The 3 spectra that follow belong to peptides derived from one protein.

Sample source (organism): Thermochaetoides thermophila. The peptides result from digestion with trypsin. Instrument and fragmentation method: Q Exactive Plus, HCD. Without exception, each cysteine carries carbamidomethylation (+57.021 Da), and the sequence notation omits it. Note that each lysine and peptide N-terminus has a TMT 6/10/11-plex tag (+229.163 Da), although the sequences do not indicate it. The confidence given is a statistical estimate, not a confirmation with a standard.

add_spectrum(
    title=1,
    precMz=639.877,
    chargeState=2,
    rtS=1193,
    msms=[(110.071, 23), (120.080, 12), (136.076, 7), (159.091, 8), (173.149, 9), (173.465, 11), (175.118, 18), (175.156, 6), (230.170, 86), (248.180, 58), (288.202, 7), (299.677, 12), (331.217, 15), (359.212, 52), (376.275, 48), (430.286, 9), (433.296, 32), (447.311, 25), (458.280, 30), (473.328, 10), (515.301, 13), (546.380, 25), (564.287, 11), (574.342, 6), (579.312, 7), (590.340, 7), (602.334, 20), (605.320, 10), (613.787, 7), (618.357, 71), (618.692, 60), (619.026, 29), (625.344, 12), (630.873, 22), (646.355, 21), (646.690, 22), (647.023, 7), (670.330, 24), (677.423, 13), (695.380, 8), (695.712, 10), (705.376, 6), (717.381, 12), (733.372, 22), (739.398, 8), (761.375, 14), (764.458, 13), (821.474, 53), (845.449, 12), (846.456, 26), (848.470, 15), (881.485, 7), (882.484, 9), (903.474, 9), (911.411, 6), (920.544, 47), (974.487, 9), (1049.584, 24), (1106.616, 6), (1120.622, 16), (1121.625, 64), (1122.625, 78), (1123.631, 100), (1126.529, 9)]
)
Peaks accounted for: 376.275 = y1 | 433.296 = y2 | 546.380 = y3 | 677.423 = y4 | 764.458 = y5 | 821.474 = y6 | 920.544 = y7 | 359.212 = b1 | 458.280 = b2 | 515.301 = b3 | 602.334 = b4 | 733.372 = b5 | 846.456 = b6 | 903.474 = b7 | 331.217 = a1 | 430.286 = a2 | 574.342 = a4 | 705.376 = a5 | 630.873 = prec-H2O^2 | 230.170 = whole tag
Proposed peptide: EVGSMLGK
Confidence in the match: 0.99

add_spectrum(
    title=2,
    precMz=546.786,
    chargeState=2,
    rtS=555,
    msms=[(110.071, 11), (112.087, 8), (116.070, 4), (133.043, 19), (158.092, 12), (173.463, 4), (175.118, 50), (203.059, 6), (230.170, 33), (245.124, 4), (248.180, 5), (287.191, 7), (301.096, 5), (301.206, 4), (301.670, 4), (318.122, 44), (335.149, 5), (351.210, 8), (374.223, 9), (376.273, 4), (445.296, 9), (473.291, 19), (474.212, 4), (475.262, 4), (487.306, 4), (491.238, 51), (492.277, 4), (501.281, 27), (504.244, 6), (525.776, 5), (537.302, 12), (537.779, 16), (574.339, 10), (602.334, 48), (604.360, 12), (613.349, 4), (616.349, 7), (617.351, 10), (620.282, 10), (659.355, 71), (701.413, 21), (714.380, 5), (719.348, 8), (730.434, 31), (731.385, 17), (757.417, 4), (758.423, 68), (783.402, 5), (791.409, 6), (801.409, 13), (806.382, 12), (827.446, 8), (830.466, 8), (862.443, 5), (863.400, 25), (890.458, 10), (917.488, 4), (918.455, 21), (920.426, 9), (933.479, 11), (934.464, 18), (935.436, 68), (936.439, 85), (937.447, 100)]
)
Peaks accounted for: 175.118 = y1 | 335.149 = y2 | 491.238 = y4 | 620.282 = y5 | 719.348 = y6 | 806.382 = y7 | 287.191 = b1 | 374.223 = b2 | 473.291 = b3 | 602.334 = b4 | 659.355 = b5 | 758.423 = b6 | 918.455 = b7 | 158.092 = y1-NH3 | 318.122 = y2-NH3 | 474.212 = y4-NH3 | 445.296 = a3 | 574.339 = a4 | 890.458 = a7 | 537.779 = prec-H2O^2 | 112.087 = immonium R-NH3 | 133.043 = immonium C(cam) | 230.170 = whole tag
Proposed peptide: GSVEGVCR
Confidence in the match: 0.99

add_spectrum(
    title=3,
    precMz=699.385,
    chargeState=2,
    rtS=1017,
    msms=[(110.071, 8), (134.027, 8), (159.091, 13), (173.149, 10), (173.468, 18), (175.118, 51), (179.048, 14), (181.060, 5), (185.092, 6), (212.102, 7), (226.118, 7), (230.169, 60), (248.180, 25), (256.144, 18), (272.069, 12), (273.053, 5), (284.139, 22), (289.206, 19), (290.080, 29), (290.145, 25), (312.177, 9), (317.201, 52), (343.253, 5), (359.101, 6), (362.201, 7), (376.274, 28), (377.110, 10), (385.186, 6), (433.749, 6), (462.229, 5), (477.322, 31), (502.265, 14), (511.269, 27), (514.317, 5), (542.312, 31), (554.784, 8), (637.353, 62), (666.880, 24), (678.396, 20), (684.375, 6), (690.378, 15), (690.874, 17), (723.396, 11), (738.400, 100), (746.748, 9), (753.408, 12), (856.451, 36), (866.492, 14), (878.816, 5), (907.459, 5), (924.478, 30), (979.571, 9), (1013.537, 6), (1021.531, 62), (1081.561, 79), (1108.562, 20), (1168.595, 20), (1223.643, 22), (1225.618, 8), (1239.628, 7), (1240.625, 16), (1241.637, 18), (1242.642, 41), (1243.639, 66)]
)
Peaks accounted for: 175.118 = y1 | 290.145 = y2 | 856.451 = y7 | 1081.561 = y9 | 317.201 = b1 | 542.312 = b3 | 753.408 = b5 | 866.492 = b6 | 979.571 = b7 | 1223.643 = b9 | 289.206 = a1 | 514.317 = a3 | 690.378 = prec-H2O^2 | 690.874 = prec-NH3^2 | 230.169 = whole tag
Proposed peptide: SPQPNLLEDR
Confidence in the match: 0.90

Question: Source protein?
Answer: Fe2OG dioxygenase domain-containing protein (CTHT_0047190, G0S9U3, Chaetomium thermophilum).

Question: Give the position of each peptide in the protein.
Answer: SPQPNLLEDR (352-361), GSVEGVCR (892-899), EVGSMLGK (957-964).

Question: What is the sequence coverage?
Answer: Residue count: 26 covered of 1061 total (2%).